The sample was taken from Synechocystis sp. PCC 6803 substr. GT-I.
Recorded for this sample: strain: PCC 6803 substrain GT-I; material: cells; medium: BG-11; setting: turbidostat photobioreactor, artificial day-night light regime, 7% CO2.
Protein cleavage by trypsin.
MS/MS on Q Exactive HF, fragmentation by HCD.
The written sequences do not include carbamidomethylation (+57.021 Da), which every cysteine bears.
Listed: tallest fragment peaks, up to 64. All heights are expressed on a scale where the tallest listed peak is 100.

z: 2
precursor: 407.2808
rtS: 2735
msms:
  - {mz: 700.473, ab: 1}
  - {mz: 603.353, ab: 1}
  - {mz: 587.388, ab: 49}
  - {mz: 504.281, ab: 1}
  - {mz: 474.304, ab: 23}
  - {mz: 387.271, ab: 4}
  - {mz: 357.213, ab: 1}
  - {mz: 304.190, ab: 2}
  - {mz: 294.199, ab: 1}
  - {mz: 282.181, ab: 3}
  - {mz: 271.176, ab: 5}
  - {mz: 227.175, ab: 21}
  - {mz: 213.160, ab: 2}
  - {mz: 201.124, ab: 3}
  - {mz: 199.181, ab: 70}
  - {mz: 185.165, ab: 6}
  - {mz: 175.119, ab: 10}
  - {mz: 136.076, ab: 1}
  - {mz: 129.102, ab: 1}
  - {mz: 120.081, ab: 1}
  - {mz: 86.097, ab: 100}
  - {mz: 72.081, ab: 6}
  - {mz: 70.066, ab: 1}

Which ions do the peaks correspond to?
175.119 [y1+ +R], 387.271 [y3+ +VL], 474.304 [y4+ +S], 587.388 [y5+ +I], 294.199 [y5++], 700.473 [y6+ +I], 227.175 [b2+ +LI], 271.176 [y2-NH3+], 199.181 [a2+], 185.165 [int. VL-CO], 201.124 [int. IS], 213.160 [int. VL], 72.081 [immonium V], 86.097 [immonium L/I]

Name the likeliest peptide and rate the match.
#1 LIISVLR: 99%

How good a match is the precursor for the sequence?
The theoretical m/z is 407.2815, which gives an error of -1.6 ppm.

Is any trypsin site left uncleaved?
No.

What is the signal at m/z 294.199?
Ion: y5++. m/z: 294.199. Corresponds to the last 5 residues (ISVLR), charge 2+.